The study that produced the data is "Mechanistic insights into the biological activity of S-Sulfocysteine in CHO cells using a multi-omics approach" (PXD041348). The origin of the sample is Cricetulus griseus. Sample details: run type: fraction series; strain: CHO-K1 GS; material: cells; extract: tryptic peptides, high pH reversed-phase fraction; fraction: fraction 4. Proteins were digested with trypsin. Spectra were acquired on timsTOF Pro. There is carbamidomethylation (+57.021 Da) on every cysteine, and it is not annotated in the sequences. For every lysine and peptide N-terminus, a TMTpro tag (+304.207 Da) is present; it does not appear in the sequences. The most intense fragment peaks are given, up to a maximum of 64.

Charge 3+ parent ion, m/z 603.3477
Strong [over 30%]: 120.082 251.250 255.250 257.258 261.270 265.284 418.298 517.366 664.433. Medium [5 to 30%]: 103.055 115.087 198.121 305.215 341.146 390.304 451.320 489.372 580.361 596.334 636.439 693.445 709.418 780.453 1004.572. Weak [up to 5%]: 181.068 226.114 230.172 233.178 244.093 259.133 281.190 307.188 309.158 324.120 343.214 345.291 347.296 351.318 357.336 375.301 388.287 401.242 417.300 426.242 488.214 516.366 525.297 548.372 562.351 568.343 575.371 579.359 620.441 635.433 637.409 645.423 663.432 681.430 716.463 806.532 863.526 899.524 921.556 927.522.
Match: YGALAFMLGEK
Confidence: 95%
Mods: only the fixed ones; Theoretical neutral mass: 1807.0199 Da; Intensity explained: 19%; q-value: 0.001; Precursor neutral mass: 1807.021 Da
Assigned peaks: {"120.082": "F immonium", "580.361": "y2", "451.320": "y1", "780.453": "b5", "709.418": "b4", "596.334": "b3", "305.215": "intact tag", "562.351": "y2-18", "525.297": "b2", "927.522": "b6", "568.343": "a3", "899.524": "a6"}